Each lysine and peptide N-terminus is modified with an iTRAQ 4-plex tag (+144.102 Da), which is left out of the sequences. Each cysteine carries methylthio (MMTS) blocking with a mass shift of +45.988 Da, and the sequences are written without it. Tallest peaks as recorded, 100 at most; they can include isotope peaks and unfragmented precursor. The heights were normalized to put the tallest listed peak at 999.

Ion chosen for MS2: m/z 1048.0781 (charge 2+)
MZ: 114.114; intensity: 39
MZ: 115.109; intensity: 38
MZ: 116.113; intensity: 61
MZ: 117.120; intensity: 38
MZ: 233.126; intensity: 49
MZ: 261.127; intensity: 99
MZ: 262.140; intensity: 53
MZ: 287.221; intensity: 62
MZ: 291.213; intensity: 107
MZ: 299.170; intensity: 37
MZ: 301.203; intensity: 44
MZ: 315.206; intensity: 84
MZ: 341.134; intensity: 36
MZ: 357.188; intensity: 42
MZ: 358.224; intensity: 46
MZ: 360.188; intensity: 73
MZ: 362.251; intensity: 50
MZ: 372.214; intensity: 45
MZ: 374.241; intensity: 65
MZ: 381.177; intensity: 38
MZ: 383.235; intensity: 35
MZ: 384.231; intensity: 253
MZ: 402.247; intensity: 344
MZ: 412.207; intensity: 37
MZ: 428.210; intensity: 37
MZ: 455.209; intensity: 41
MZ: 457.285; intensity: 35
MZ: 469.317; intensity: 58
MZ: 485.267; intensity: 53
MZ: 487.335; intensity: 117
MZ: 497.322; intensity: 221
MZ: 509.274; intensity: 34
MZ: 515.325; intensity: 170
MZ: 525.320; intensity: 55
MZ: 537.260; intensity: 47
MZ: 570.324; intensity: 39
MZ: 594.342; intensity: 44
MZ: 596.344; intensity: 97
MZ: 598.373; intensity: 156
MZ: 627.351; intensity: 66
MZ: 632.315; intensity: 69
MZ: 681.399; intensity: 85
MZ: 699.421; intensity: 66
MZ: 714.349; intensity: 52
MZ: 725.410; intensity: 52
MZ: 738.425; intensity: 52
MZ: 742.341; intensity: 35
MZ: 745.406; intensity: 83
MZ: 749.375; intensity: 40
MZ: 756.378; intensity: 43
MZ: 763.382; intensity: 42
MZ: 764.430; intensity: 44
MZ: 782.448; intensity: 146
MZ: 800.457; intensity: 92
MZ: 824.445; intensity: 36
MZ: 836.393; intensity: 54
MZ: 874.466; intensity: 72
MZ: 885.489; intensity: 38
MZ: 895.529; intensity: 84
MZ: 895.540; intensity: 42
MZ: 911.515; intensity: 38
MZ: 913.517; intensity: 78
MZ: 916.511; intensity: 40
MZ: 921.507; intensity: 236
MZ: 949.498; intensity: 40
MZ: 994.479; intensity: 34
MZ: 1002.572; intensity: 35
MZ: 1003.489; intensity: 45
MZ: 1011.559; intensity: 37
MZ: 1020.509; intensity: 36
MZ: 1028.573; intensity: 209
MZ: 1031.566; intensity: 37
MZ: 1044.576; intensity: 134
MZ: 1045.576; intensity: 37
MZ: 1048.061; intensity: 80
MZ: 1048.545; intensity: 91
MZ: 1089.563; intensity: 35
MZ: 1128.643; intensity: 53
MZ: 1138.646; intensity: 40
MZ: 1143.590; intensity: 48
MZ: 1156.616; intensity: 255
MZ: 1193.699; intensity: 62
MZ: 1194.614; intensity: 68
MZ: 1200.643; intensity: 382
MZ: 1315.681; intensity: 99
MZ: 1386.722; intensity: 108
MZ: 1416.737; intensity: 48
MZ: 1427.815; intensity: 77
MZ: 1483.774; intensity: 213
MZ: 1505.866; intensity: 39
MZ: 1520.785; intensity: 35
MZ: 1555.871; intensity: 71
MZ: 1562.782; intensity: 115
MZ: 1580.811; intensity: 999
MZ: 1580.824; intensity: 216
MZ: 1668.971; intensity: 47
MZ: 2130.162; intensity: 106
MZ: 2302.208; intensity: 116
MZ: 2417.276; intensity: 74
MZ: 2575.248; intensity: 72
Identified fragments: {"114.11": "reporter", "115.11": "reporter", "116.11": "reporter", "117.12": "reporter", "287.22": "a2", "381.18": "PPAD internal", "384.23": "b3-H2O", "402.25": "b3", "487.34": "a4", "497.32": "b4-H2O", "515.33": "b4", "745.41": "y6", "874.47": "y7", "1044.58": "y9", "1045.58": "y9 isotope", "1200.64": "y11", "1315.68": "y12", "1386.72": "y13", "1483.77": "y14", "1580.82": "y15"}
Possible sequences:
* GLSLPPADGVGLEILQESR [0.99]
Modified residues: only the fixed ones | Chemical formula: C89[13C]3H155N24[15N]O30 | Calculated monoisotopic mass: 2094.1443 Da | Error: -1.3 ppm | Share of listed intensity explained: 31% | Bonds covered: 9 of 18 | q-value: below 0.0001 | From protein: Arginine--tRNA ligase (argS, B5EL87) | Residues: 477-495

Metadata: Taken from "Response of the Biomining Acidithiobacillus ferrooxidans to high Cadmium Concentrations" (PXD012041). Organism of origin: Acidithiobacillus ferrooxidans ATCC 53993. Experimental condition: strain: ATCC 53993; material: cells; itraq mix: control (114), adapted to 100 mM CdSO4 (115), 60 min shock in 75 mM CdSO4 (116). Digestion of the proteins employed trypsin. For these measurements the instrument was TripleTOF 5600.